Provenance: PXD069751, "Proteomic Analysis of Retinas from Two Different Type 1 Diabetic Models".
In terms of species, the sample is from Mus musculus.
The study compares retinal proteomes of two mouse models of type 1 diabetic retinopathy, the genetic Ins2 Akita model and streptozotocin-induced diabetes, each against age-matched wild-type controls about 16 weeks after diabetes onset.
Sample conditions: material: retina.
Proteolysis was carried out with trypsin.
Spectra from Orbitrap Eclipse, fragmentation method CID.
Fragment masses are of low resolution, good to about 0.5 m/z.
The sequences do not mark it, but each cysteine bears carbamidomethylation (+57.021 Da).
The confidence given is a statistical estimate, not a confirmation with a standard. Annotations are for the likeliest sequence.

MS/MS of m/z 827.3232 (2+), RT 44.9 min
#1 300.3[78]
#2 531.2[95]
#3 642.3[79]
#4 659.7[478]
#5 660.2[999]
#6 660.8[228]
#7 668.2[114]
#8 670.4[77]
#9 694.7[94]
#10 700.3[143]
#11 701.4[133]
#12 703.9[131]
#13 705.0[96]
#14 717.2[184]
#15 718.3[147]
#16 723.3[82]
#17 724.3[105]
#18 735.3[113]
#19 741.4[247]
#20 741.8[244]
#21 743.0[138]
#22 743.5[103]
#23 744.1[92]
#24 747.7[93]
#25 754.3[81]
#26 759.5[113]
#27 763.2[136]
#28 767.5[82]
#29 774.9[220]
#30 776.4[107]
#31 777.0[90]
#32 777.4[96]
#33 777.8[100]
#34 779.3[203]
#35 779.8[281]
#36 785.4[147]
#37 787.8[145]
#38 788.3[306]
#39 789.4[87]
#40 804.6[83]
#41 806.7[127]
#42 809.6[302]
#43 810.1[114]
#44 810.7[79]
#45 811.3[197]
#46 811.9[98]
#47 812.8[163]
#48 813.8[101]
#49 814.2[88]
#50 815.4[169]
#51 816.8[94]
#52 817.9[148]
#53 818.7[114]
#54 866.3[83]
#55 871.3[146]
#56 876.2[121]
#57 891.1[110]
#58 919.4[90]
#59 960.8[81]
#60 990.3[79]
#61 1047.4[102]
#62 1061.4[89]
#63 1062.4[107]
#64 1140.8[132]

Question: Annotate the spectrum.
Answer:
300.3  y3
531.2  y6
717.2  y7
788.3  y8
1061.4  y10
660.2  y12(2+)
741.4  y13(2+)
779.3  b6
866.3  b7
919.4  b8-H2O
789.4  y8 isotope

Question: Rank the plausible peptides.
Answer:
* GDYPCWSAWSGSSGH 99%

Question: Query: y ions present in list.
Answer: y3, y6, y7, y8, y10, y12 and y13.